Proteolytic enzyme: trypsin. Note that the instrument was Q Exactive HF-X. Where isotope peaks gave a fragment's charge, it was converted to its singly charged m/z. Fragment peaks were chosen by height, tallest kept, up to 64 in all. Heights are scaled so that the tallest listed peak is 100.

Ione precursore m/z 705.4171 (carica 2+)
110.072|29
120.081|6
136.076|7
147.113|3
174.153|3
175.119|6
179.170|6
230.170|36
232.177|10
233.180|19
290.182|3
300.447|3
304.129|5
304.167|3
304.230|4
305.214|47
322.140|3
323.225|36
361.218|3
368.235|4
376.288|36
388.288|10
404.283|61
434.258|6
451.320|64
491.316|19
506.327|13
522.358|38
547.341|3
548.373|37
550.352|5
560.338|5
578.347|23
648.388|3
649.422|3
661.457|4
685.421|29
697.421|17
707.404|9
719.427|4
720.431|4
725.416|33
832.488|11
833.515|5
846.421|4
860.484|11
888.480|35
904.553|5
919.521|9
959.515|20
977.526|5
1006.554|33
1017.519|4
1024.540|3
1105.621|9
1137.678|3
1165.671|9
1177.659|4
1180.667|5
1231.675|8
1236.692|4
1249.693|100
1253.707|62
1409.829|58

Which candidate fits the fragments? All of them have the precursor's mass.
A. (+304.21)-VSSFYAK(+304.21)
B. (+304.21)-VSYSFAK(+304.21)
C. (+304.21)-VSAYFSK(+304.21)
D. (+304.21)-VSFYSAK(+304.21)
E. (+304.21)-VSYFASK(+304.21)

A

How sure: 99%
Fragment ions:
451.320 y1 +K(+304.21)
522.358 y2 +A
685.421 y3 +Y
832.488 y4 +F
919.521 y5 +S
1006.554 y6 +S
404.283 b1 +(+304.21)-V
491.316 b2 +S
578.347 b3 +S
725.416 b4 +F
888.480 b5 +Y
959.515 b6 +A
560.338 b3-18
707.404 b4-18
376.288 a1
550.352 a3
697.421 a4
860.484 a5
1409.829 precursor
304.129 internal-SSF-18
322.140 internal-SSF
120.081 imm(F)
136.076 imm(Y)
305.214 cleaved tag